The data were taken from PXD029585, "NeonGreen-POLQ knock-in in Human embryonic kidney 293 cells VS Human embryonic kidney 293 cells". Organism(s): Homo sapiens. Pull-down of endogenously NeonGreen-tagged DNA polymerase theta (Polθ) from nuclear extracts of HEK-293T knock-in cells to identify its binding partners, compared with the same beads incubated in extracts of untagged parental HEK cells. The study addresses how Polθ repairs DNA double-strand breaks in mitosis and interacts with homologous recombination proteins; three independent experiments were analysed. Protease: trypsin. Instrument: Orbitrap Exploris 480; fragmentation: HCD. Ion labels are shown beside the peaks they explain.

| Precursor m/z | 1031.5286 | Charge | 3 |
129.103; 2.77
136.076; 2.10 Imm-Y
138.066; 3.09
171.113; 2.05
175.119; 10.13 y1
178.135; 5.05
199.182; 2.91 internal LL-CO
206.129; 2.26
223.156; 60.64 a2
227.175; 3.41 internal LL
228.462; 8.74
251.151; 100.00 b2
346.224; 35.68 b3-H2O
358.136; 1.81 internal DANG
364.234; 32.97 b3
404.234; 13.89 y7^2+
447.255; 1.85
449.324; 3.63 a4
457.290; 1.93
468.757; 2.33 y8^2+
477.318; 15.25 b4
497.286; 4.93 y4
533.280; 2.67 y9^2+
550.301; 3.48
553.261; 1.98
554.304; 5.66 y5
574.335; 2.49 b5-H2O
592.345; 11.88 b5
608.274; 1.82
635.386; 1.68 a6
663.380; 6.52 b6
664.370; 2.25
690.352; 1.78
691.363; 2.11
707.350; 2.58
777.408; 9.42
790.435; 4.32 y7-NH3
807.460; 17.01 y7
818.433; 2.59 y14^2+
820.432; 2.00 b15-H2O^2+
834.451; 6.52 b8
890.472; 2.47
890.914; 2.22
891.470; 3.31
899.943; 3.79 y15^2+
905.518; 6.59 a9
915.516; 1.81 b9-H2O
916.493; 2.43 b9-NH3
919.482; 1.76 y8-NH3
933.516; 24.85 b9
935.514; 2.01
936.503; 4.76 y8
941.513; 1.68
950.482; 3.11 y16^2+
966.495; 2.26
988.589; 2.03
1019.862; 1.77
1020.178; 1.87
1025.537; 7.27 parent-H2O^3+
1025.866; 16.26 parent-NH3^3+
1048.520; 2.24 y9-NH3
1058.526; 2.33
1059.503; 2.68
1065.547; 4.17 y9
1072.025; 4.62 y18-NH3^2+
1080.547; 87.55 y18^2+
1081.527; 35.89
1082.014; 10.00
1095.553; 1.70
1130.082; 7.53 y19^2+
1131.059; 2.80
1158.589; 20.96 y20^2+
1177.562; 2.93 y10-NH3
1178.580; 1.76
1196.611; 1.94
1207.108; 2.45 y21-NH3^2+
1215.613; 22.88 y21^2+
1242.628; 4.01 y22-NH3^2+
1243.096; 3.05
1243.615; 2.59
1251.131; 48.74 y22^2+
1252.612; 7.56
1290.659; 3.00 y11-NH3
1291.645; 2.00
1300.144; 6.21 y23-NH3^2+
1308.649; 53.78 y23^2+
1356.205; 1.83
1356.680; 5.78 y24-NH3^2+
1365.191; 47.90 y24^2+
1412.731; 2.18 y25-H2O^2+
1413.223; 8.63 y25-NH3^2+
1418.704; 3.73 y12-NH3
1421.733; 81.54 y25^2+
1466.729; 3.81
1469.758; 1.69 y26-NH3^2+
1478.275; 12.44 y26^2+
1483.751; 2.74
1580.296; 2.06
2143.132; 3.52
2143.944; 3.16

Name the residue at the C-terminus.
Arginine (R)

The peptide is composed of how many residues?
It has 27 residues.

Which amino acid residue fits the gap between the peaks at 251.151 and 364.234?
With a residue mass of 113.084, leucine or isoleucine (L/I) matches the gap of 113.083.

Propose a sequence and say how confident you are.
HLLIDANGVPYTYTVQLEEEPRGPPQR 99%

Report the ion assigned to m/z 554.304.
m/z 554.304 is due to y5, that is, the last 5 residues (GPPQR), charge 1+.

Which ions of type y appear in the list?
y1, y4, y5, y7, y8, y9, y14, y15, y16, y18, y19, y20, y21, y22, y23, y24, y25 and y26.

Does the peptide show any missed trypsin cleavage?
1, located after R22.

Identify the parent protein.
Zinc finger protein 580 (ZNF580, Q9UK33), residues 53 to 79.